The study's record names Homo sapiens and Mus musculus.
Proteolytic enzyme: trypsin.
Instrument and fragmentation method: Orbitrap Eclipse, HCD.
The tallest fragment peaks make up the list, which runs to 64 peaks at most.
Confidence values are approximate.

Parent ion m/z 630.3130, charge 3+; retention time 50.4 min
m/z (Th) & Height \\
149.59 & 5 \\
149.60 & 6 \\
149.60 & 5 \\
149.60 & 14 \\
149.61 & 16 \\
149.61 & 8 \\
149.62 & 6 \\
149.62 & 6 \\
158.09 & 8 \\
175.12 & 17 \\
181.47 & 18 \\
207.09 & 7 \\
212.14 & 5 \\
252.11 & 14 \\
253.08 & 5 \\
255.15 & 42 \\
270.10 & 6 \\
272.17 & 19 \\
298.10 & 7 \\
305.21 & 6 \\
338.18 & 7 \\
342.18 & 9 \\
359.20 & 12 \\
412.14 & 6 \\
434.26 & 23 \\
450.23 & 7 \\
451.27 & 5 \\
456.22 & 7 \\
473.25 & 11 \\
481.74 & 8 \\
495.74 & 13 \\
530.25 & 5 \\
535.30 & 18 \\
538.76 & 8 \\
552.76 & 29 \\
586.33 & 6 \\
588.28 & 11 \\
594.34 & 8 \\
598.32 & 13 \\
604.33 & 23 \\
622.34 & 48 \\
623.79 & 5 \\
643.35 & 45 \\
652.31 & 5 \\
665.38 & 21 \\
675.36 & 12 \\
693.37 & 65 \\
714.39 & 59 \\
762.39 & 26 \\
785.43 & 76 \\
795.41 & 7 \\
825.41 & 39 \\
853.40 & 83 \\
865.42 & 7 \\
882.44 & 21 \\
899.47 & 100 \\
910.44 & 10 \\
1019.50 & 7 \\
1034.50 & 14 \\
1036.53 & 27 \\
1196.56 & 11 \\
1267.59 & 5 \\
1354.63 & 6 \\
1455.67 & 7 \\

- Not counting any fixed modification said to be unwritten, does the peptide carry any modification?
  Yes, it is modified: a TMTpro tag on the N-terminus and carbamidomethylation on C5.

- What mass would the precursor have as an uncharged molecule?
  In daltons, 1887.917, from (m/z − 1.00728) × 3.

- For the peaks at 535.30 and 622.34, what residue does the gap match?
  The observed gap, 87.04, agrees with the residue mass of serine (S), 87.03.

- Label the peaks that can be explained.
  y(9) = 899.47; b(5) = 853.40; y(8) = 785.43; b(4) = 693.37; y(7) = 714.39; b(3) = 622.34; y(6) = 643.35; y(2)-NH3 = 255.15; a(5) = 825.41; b(7)²⁺ = 552.76; y(10) = 1036.53; b(1) = 434.26; b(3)-H2O = 604.33; y(9)-NH3 = 882.44; a(4) = 665.38; y(2) = 272.17; b(2) = 535.30; y(1) = 175.12; internal HN = 252.11; b(6)²⁺ = 495.74; b(4)-H2O = 675.36; y(3) = 359.20; y(11) = 1196.56; b(8)²⁺ = 588.28; y(4) = 473.25; y(3)-NH3 = 342.18; y(1)-NH3 = 158.09; a(3) = 594.34; y(4)-NH3 = 456.22; y(10)-NH3 = 1019.50; internal C[+57.0215]H = 298.10; y(14) = 1455.67; y(13) = 1354.63; y(5) = 586.33; internal C[+57.0215]HN = 412.14; intact tag = 305.21; internal C[+57.0215]H-CO = 270.10; y(12) = 1267.59; b(9)²⁺ = 623.79; b(10)²⁺ = 652.31

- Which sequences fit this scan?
  1. [+304.2071]-ETSAC[+57.0215]HNAAGLNSPR (confident, 99%)

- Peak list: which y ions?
  y1, y2, y3, y4, y5, y6, y7, y8, y9, y10, y11, y12, y13 and y14.

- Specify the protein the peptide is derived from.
  A-kinase anchor protein SPHKAP (Sphkap, Q6NSW3, Mus musculus), residues 1391 to 1405.